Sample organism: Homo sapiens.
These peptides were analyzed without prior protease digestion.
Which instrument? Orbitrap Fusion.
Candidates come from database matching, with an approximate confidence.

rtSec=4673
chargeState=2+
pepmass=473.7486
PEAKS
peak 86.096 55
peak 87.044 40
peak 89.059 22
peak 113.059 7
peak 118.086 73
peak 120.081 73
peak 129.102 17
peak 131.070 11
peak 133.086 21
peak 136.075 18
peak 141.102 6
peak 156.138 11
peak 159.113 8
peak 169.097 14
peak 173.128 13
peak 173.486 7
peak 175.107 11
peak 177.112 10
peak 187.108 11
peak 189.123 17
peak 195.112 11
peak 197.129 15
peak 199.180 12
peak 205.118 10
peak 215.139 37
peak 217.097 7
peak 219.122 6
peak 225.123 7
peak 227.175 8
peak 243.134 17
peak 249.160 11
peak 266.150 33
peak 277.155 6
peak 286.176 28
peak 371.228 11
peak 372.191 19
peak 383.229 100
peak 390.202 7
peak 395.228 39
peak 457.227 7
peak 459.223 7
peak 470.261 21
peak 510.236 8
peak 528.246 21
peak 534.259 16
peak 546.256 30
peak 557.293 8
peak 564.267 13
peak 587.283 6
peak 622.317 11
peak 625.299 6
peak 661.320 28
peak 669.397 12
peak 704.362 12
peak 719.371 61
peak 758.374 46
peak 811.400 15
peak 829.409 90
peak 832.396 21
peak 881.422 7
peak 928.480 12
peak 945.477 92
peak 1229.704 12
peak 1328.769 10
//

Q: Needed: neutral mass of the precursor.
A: Evaluating 2 × (m/z − 1.00728) gives 945.483 Da.

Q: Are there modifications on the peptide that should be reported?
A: No modification to report.

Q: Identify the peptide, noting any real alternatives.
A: ELFSSPPAV
Certainty: almost certain, 99%

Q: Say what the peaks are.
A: 383.229: y4; 829.409: b8; 118.086: y1; 120.081: F immonium; 86.096: L/I immonium; 758.374: b7; 215.139: a2; 266.150: internal PPA; 546.256: b5-H2O; 661.320: b6; 286.176: y3; 470.261: y5; 372.191: b3-H2O; 189.123: y2; 243.134: b2; 811.400: b8-H2O; 169.097: internal PA; 564.267: b5; 704.362: y7; 195.112: internal PP; 557.293: y6; 459.223: b4-H2O; 225.123: b2-H2O; 390.202: b3; 141.102: internal PA-CO